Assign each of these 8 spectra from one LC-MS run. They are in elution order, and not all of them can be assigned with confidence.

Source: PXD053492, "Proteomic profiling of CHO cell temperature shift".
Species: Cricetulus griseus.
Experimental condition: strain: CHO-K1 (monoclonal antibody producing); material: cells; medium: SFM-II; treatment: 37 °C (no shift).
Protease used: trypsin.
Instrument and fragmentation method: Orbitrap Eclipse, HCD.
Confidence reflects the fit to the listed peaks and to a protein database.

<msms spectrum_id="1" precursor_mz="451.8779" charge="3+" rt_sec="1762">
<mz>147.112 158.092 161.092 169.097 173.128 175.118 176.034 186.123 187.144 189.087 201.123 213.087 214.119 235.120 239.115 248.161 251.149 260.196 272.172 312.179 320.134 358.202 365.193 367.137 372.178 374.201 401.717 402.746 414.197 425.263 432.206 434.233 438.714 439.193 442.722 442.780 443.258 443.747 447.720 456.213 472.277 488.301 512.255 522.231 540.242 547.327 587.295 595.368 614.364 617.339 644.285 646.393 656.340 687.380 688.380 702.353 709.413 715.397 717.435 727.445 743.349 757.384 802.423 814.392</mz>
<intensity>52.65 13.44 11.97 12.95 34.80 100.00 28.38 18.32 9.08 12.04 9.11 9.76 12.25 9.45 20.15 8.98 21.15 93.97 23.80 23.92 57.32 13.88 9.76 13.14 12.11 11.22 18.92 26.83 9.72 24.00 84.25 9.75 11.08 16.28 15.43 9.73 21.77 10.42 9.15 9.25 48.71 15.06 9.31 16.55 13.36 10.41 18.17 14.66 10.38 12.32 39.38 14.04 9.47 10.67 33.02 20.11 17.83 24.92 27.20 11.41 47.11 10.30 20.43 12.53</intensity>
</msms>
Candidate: HTAETADT(-h2o)LC(cam)PR
Match confidence: about even
Next best: HTAETAD(-h2o)TLC(cam)PR [about even]
Same sequence; the site is what is uncertain.
Fragment matches (first sequence): {"158.092": "y1-NH3", "175.118": "y1", "239.115": "b2", "272.172": "y2", "372.178": "y6 2+", "432.206": "y3", "439.193": "b4", "522.231": "b5-H2O", "540.242": "b5", "743.349": "y6", "814.392": "y7"}

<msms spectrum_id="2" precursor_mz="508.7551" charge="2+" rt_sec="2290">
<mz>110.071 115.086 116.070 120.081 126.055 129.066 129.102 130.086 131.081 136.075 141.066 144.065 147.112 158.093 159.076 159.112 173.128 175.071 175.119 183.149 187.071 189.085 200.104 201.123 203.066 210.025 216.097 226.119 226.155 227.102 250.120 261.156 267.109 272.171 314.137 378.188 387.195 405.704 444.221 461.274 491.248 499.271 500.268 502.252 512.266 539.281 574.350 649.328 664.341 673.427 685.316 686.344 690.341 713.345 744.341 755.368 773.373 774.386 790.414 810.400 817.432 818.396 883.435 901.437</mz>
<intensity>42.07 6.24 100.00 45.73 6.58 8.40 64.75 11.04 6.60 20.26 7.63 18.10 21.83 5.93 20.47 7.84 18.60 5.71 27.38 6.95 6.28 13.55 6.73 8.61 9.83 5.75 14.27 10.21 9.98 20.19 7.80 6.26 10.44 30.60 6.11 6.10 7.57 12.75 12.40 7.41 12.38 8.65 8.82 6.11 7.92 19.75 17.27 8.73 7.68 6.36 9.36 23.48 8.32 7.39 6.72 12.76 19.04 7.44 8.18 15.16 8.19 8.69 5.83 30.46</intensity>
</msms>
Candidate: KPSPEFSQP
Match confidence: almost certain
Next best: nothing close
Chemical formula: C46H69N11O15 | Error: -1.8 ppm | Share of listed intensity explained: 34% | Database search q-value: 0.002 | Taxon: Cricetulus griseus
Fragment matches: {"116.070": "y1", "120.081": "immonium F", "226.119": "y2-H2O", "226.155": "b2", "227.102": "y2-NH3", "314.137": "y3-NH3", "378.188": "b7-H2O 2+", "387.195": "b7 2+", "539.281": "b5", "686.344": "b6", "755.368": "b7-H2O", "773.373": "b7", "883.435": "b8-H2O", "901.437": "b8"}

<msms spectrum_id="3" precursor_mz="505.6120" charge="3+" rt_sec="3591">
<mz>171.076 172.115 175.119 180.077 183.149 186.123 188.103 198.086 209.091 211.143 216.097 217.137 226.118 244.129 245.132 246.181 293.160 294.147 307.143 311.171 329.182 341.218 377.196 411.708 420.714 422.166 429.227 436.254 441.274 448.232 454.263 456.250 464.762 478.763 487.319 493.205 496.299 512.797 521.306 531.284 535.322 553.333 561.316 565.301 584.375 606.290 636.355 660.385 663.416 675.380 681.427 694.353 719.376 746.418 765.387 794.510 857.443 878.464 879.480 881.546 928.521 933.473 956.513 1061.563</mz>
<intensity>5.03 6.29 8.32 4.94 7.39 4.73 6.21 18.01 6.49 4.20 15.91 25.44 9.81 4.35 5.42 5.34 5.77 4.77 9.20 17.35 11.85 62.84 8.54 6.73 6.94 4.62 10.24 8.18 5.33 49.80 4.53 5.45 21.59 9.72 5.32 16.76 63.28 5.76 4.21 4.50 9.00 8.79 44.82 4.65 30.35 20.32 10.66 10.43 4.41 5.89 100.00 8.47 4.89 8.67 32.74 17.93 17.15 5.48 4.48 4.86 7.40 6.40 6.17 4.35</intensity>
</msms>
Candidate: DKPLKDVIIADCGK
Match confidence: highly likely
Next best: nothing close
Chemical formula: C66H115N17O21S | Error: -2.1 ppm | Share of listed intensity explained: 13% | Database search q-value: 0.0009 | Taxon: Cricetulus griseus
Fragment matches: {"186.123": "y2-H2O", "226.118": "b2-H2O", "244.129": "b2", "307.143": "y3", "422.166": "y4", "436.254": "b4-H2O", "454.263": "b4", "493.205": "y5", "531.284": "y10 2+", "606.290": "y6", "636.355": "y12 2+", "719.376": "y7", "933.473": "y9", "1061.563": "y10"}

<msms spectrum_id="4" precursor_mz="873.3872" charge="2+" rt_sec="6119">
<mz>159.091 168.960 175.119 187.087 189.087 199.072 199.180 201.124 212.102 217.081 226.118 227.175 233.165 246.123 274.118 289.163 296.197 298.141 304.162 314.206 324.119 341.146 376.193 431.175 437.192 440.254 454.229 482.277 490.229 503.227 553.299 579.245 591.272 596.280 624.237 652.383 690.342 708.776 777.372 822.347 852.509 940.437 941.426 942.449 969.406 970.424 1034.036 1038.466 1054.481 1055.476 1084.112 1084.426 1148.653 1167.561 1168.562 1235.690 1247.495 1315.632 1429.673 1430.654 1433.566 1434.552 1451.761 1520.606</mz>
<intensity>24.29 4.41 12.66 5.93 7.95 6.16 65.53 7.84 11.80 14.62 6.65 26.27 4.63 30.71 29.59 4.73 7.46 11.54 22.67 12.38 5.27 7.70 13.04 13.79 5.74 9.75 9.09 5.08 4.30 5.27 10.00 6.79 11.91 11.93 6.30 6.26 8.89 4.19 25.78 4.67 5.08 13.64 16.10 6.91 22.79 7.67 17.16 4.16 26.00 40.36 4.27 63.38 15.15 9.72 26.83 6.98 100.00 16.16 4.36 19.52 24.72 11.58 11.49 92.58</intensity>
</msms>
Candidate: DTVDFLN(deam)YSVTADER
Match confidence: highly likely
Next best: nothing close
Chemical formula: C75H112N18O30 | Error: -11.1 ppm | Share of listed intensity explained: 28% | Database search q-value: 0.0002
Fragment matches: {"175.119": "y1", "189.087": "a2", "199.072": "b2-H2O", "217.081": "b2", "298.141": "b3-H2O", "304.162": "y2", "431.175": "b4", "490.229": "y4", "591.272": "y5", "690.342": "y6", "777.372": "y7", "940.437": "y8", "941.426": "a8", "969.406": "b8", "1055.476": "y9", "1168.562": "y10", "1315.632": "y11", "1430.654": "y12"}

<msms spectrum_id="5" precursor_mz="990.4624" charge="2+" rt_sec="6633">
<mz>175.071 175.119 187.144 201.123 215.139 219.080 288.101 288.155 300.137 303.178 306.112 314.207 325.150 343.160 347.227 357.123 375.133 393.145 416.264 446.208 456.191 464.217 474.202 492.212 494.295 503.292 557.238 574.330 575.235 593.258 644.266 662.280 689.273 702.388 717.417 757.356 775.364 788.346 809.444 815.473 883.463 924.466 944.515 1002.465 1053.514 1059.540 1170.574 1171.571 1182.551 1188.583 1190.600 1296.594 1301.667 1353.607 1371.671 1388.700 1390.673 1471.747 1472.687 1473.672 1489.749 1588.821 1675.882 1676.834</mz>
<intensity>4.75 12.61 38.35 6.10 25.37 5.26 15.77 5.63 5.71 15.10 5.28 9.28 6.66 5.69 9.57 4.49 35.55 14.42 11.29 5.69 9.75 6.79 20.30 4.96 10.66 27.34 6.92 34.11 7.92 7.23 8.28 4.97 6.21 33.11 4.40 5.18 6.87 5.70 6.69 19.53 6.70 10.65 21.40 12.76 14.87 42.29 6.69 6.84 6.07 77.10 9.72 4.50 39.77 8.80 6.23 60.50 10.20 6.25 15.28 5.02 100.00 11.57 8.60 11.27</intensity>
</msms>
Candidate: none found

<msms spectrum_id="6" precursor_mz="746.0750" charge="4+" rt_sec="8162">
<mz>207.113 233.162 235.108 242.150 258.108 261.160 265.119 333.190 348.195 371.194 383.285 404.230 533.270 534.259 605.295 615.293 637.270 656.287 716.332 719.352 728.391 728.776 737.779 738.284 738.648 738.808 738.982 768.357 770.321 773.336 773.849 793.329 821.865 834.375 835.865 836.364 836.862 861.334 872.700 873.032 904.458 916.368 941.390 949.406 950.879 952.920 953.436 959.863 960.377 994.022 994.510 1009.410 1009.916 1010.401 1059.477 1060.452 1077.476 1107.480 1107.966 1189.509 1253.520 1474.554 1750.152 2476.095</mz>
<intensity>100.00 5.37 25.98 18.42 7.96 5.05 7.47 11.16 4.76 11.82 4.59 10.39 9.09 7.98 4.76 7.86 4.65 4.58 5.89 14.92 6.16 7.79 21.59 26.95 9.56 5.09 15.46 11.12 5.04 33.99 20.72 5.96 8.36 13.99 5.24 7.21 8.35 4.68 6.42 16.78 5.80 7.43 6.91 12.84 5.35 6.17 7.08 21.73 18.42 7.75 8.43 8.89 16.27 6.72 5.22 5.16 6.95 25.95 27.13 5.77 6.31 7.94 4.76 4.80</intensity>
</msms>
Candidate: SFIQEYPVVSIEDPFDQDDWEAWK with a calcium ion in place of two protons (+37.947 Da); the site is not settled
Match confidence: highly likely
Next best: nothing close
Fragment matches: {"207.113": "a2", "235.108": "b2", "242.150": "internal IQ", "258.108": "internal QE", "261.160": "internal FI", "333.190": "y2", "348.195": "b3", "371.194": "internal IQE", "404.230": "y3", "533.270": "y4", "534.259": "internal IQEY", "605.295": "b5", "719.352": "y5", "728.776": "y11-H2O 2+", "737.779": "y11 2+", "738.284": "y11 2+ iso1", "768.357": "b6", "834.375": "y6", "916.368": "y14 2+", "949.406": "y7", "950.879": "y15-H2O 2+", "959.863": "y15 2+", "1009.410": "y16 2+", "1009.916": "y16 2+ iso1", "1060.452": "y8-NH3", "1077.476": "y8", "1107.480": "y18 2+", "1253.520": "y20 2+", "1474.554": "y11"}

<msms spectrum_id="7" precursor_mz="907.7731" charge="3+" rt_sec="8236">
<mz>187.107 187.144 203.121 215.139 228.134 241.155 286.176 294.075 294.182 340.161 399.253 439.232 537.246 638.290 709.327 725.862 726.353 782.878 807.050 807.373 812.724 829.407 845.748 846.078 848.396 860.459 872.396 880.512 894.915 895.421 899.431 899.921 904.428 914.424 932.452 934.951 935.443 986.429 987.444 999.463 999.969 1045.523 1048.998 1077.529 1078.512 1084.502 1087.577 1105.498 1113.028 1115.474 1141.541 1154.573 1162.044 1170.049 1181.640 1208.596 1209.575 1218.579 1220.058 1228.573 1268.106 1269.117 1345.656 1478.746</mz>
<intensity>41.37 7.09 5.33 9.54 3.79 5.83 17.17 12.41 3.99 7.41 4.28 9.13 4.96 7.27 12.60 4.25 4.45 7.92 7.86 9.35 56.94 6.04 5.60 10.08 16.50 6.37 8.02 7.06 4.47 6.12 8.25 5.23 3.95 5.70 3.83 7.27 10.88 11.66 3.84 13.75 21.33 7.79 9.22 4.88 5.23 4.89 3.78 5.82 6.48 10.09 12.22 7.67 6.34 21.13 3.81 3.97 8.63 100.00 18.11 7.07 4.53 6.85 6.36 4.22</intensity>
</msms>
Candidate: unidentified

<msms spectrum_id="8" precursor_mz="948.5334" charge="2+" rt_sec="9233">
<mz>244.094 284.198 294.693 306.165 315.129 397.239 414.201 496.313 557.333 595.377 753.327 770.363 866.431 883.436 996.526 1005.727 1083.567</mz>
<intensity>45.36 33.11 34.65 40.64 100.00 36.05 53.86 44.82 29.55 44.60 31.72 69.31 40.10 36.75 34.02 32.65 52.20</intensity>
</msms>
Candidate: DQAVENILLSPLVVVSSL
Match confidence: highly likely
Next best: nothing close
Chemical formula: C85H146N20O28 | Error: -4.9 ppm | Share of listed intensity explained: 72% | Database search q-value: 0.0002 | Taxon: Cricetulus griseus
Fragment matches: {"244.094": "b2", "306.165": "y3", "315.129": "b3", "414.201": "b4", "595.377": "internal PLVVVS", "753.327": "b7-NH3", "770.363": "b7", "866.431": "b8-NH3", "883.436": "b8", "996.526": "b9", "1083.567": "b10"}